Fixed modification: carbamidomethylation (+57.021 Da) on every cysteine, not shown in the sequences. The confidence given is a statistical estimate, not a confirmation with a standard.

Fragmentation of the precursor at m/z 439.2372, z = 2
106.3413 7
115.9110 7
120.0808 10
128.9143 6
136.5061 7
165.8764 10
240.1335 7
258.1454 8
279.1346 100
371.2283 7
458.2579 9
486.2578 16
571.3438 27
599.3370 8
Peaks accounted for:
y2: 279.1346
a5: 571.3438
b4: 486.2578
a4: 458.2579
b2: 258.1454
b5: 599.3370
b2-H2O: 240.1335
Putative IDs:
- KEDILPY	95%
Mods: none; Chemical formula: C41H64N8O13; Monoisotopic mass: 876.4593 Da; Explained intensity: 77%; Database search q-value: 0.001; Precursor neutral mass: 876.460 Da

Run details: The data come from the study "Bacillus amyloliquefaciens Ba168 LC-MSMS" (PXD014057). Organism(s): Bacillus amyloliquefaciens. Shotgun proteomic profiling of the secreted proteins of the biocontrol strain Bacillus amyloliquefaciens Ba168 to identify antimicrobial proteins active against apple blue mold (Penicillium expansum). A single culture supernatant protein sample was analysed; no comparative groups. Experimental condition: strain: Ba168 (CGMCC 6462); material: culture supernatant proteins; medium: inorganic nitrogen medium (glucose, ammonium sulfate); time: 72 h; extract: ammonium sulfate precipitate, tryptic digest. Protease: trypsin. The mass spectrometer used for acquisition was Q Exactive.